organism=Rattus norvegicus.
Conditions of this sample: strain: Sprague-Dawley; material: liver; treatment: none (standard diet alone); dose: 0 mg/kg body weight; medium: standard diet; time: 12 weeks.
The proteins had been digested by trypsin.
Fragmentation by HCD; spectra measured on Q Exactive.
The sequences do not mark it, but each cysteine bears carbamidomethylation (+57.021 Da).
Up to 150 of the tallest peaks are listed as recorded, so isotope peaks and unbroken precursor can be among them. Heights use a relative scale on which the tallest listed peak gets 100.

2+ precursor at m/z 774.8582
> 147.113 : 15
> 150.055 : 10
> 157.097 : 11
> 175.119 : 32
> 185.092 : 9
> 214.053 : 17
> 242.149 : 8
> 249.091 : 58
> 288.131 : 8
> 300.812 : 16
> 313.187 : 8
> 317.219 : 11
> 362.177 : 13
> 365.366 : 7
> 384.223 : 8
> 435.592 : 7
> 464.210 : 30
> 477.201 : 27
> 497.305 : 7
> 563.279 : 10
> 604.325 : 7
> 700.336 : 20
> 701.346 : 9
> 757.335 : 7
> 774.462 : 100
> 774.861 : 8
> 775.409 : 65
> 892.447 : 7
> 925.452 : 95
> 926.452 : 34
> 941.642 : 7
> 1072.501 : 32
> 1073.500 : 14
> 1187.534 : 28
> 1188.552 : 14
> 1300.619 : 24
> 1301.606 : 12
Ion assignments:
y1 +R 175.119
y4 +SSD 464.210
y5 +V 563.279
y6 +H 700.336
y8 +PQ 925.452
y9 +F 1072.501
y10 +D 1187.534
y11 +L 1300.619
b2 +TM[+15.9949] 249.091
b3 +L 362.177
b4 +D 477.201
b2-CH4SO 185.092
prec^2 774.861
y6 isotope 701.346
y8 isotope 926.452
y9 isotope 1073.500
Match: TM[+15.9949]LDFPQHVSSDR (prob. 99%)
Error: -1.3 ppm
Bond coverage: 8 of 12
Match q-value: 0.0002
Source protein: Neurolysin, mitochondrial (Nln, P42676)
Protein's organism: Rattus norvegicus
Observed mass: 1547.702 Da
Order not fixed by the main ion series: T1-M2, P6-Q7, S10-D12